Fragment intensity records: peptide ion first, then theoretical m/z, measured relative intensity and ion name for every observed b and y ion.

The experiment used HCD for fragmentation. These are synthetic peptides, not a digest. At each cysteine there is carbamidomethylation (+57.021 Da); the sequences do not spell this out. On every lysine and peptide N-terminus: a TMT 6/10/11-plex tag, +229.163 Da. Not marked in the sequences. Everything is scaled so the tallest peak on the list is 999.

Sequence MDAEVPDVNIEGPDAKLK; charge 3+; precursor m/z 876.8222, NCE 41
mass: 361.211, height: 110, ion: b1+
mass: 376.276, height: 210, ion: y1+
mass: 423.812, height: 20, ion: y3++
mass: 459.331, height: 220, ion: y4++
mass: 476.238, height: 450, ion: b2+
mass: 489.360, height: 130, ion: y2+
mass: 516.845, height: 10, ion: y5++
mass: 547.275, height: 200, ion: b3+
mass: 565.371, height: 60, ion: y6++
mass: 593.882, height: 140, ion: y7++
mass: 658.403, height: 30, ion: y8++
mass: 676.317, height: 999, ion: b4+
mass: 714.945, height: 20, ion: y9++
mass: 771.966, height: 10, ion: y10++
mass: 775.386, height: 549, ion: b5+
mass: 821.501, height: 10, ion: y11++
mass: 846.618, height: 40, ion: y3+
mass: 917.655, height: 90, ion: y4+
mass: 987.465, height: 210, ion: b7+
mass: 1032.682, height: 30, ion: y5+
mass: 1086.534, height: 40, ion: b8+
mass: 1129.734, height: 40, ion: y6+
mass: 1186.756, height: 70, ion: y7+
mass: 1200.577, height: 40, ion: b9+
mass: 1315.799, height: 40, ion: y8+

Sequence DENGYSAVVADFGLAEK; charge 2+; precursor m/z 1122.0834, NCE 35
mass: 345.197, height: 526, ion: b1+
mass: 376.276, height: 999, ion: y1+
mass: 474.240, height: 421, ion: b2+
mass: 505.318, height: 526, ion: y2+
mass: 576.355, height: 631, ion: y3+
mass: 588.283, height: 368, ion: b3+
mass: 645.304, height: 315, ion: b4+
mass: 689.440, height: 158, ion: y4+
mass: 746.461, height: 368, ion: y5+
mass: 808.367, height: 473, ion: b5+
mass: 893.529, height: 894, ion: y6+
mass: 895.399, height: 368, ion: b6+
mass: 966.437, height: 526, ion: b7+
mass: 1008.556, height: 315, ion: y7+
mass: 1065.505, height: 683, ion: b8+
mass: 1079.593, height: 473, ion: y8+
mass: 1164.573, height: 421, ion: b9+
mass: 1178.662, height: 368, ion: y9+
mass: 1235.611, height: 158, ion: b10+
mass: 1277.730, height: 158, ion: y10+
mass: 1348.767, height: 105, ion: y11+
mass: 1350.637, height: 368, ion: b11+
mass: 1435.799, height: 158, ion: y12+

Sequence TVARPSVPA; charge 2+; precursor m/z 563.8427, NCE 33
mass: 187.108, height: 999, ion: y2+
mass: 286.176, height: 20, ion: y3+
mass: 329.216, height: 170, ion: b4++
mass: 331.218, height: 140, ion: b1+
mass: 421.258, height: 160, ion: b6++
mass: 430.286, height: 90, ion: b2+
mass: 470.261, height: 60, ion: y5+
mass: 470.793, height: 490, ion: b7++
mass: 501.323, height: 50, ion: b3+
mass: 519.319, height: 180, ion: b8++
mass: 657.424, height: 80, ion: b4+
mass: 697.399, height: 70, ion: y7+
mass: 796.468, height: 150, ion: y8+
mass: 841.509, height: 10, ion: b6+
mass: 940.578, height: 150, ion: b7+

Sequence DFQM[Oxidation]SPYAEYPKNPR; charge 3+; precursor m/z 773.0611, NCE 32
mass: 175.119, height: 143, ion: y1+
mass: 272.172, height: 285, ion: y2+
mass: 420.766, height: 428, ion: y5++
mass: 502.298, height: 999, ion: y6++
mass: 602.338, height: 143, ion: y8++
mass: 732.396, height: 714, ion: y10++
mass: 767.360, height: 714, ion: b4+
mass: 775.912, height: 285, ion: y11++
mass: 840.525, height: 571, ion: y5+
mass: 854.392, height: 856, ion: b5+
mass: 1003.589, height: 143, ion: y6+
mass: 1203.668, height: 143, ion: y8+

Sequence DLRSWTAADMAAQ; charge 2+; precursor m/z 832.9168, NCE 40
mass: 147.076, height: 210, ion: y1+
mass: 218.114, height: 90, ion: y2+
mass: 345.197, height: 110, ion: b1+
mass: 458.281, height: 20, ion: b2+
mass: 494.774, height: 40, ion: b6++
mass: 530.293, height: 60, ion: b7++
mass: 565.811, height: 60, ion: b8++
mass: 623.325, height: 999, ion: b9++
mass: 688.845, height: 100, ion: b10++
mass: 724.364, height: 50, ion: b11++
mass: 1059.578, height: 10, ion: b7+
mass: 1130.616, height: 10, ion: b8+
mass: 1245.642, height: 120, ion: b9+
mass: 1320.636, height: 20, ion: y12+

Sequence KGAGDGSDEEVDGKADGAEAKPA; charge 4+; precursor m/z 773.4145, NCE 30
mass: 187.108, height: 90, ion: y2+
mass: 294.218, height: 40, ion: b1++
mass: 322.728, height: 20, ion: b2++
mass: 358.247, height: 40, ion: b3++
mass: 386.758, height: 30, ion: b4++
mass: 444.271, height: 739, ion: b5++
mass: 472.782, height: 50, ion: b6++
mass: 516.298, height: 60, ion: b7++
mass: 544.366, height: 30, ion: y3+
mass: 573.811, height: 300, ion: b8++
mass: 587.428, height: 20, ion: b1+
mass: 615.403, height: 70, ion: y4+
mass: 638.333, height: 100, ion: b9++
mass: 678.363, height: 130, ion: b14+++
mass: 702.042, height: 90, ion: b15+++
mass: 702.854, height: 200, ion: b10++
mass: 708.417, height: 10, ion: y10++
mass: 736.927, height: 759, ion: y11++
mass: 740.385, height: 999, ion: b16+++
mass: 744.445, height: 50, ion: y5+
mass: 752.388, height: 130, ion: b11++
mass: 759.392, height: 50, ion: b17+++
mass: 783.071, height: 50, ion: b18+++
mass: 794.441, height: 110, ion: y12++
mass: 809.902, height: 569, ion: b12++
mass: 815.482, height: 20, ion: y6+
mass: 826.085, height: 160, ion: b19+++
mass: 838.412, height: 20, ion: b13++
mass: 843.975, height: 90, ion: y13++
mass: 849.764, height: 50, ion: b20+++
mass: 872.504, height: 320, ion: y7+
mass: 908.496, height: 40, ion: y14++
mass: 968.850, height: 30, ion: b21+++
mass: 973.018, height: 70, ion: y15++
mass: 987.531, height: 40, ion: y8+
mass: 1030.531, height: 20, ion: y16++
mass: 1058.568, height: 30, ion: y9+
mass: 1102.558, height: 210, ion: y18++

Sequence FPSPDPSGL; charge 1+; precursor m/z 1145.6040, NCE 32
mass: 276.155, height: 20, ion: y3+
mass: 373.208, height: 410, ion: y4+
mass: 377.239, height: 659, ion: b1+
mass: 474.291, height: 70, ion: b2+
mass: 488.235, height: 40, ion: y5+
mass: 561.323, height: 300, ion: b3+
mass: 585.288, height: 310, ion: y6+
mass: 672.320, height: 70, ion: y7+
mass: 769.373, height: 340, ion: y8+
mass: 773.403, height: 999, ion: b5+
mass: 870.456, height: 10, ion: b6+
mass: 957.488, height: 30, ion: b7+
mass: 1014.509, height: 20, ion: b8+

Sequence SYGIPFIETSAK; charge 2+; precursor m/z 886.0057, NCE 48
mass: 317.202, height: 649, ion: b1+
mass: 376.276, height: 210, ion: y1+
mass: 447.313, height: 110, ion: y2+
mass: 480.266, height: 470, ion: b2+
mass: 534.345, height: 100, ion: y3+
mass: 537.287, height: 999, ion: b3+
mass: 635.393, height: 80, ion: y4+
mass: 650.371, height: 160, ion: b4+
mass: 747.424, height: 20, ion: b5+
mass: 764.435, height: 40, ion: y5+
mass: 877.519, height: 20, ion: y6+
mass: 894.492, height: 20, ion: b6+
mass: 1121.640, height: 20, ion: y8+